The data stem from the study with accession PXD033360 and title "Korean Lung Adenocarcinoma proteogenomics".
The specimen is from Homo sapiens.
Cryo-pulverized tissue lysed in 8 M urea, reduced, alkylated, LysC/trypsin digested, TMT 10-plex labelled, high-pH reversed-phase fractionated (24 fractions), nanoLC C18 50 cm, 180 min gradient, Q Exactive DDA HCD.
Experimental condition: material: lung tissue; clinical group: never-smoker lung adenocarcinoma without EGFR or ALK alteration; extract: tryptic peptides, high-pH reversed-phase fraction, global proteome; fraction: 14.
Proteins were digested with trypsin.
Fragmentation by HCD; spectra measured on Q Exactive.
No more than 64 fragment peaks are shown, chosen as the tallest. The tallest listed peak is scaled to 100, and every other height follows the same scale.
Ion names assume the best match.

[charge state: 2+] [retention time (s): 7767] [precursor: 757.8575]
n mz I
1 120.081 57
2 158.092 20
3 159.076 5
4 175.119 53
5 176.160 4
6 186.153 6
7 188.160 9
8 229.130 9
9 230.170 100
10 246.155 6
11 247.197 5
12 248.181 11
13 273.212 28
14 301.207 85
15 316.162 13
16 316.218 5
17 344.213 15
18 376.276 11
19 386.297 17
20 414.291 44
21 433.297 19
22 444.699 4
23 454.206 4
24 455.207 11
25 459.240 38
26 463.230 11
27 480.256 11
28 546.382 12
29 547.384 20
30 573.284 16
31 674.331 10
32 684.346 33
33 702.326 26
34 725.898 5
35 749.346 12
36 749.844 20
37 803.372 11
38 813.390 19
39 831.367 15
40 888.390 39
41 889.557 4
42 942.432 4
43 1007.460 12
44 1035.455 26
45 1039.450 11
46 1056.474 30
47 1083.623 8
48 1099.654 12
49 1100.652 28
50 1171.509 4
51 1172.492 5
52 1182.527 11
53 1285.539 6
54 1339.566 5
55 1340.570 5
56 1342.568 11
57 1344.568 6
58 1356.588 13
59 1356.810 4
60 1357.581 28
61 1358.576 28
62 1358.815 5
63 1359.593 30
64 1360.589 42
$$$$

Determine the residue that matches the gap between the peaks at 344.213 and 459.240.
Taking the difference yields 115.027, in agreement with aspartate (D), residue mass 115.027.

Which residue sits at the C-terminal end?
R = arginine.

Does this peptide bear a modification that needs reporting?
Yes. What should be reported: a TMT 6/10/11-plex tag on the N-terminus.

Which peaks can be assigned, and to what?
175.119 [y1] | 246.155 [y2] | 480.256 [y4] | 684.346 [y6] | 813.390 [y7] | 942.432 [y8] | 1056.474 [y9] | 1171.509 [y10] | 344.213 [b1] | 459.240 [b2] | 573.284 [b3] | 702.326 [b4] | 831.367 [b5] | 888.390 [b6] | 1035.455 [b7] | 1182.527 [b8] | 158.092 [y1-NH3] | 229.130 [y2-NH3] | 316.162 [y3-NH3] | 463.230 [y4-NH3] | 1039.450 [y9-NH3] | 316.218 [a1] | 674.331 [a4] | 803.372 [a5] | 1007.460 [a7] | 749.346 [prec-NH3²⁺] | 159.076 [internal SA] | 120.081 [imm F] | 230.170 [intact tag] | 749.844 [prec-NH3²⁺+i]

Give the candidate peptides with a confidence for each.
  (tmt)-NDNEEGFFSAR (prob. 99%)

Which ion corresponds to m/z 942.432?
m/z 942.432, ion y8, the last 8 residues (EEGFFSAR), charge 1+.

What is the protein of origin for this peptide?
Fibrinogen beta chain (FGB, P02675), residues 34 to 44.

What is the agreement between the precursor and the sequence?
Since the calculated m/z is 757.8573, the error works out to +0.3 ppm.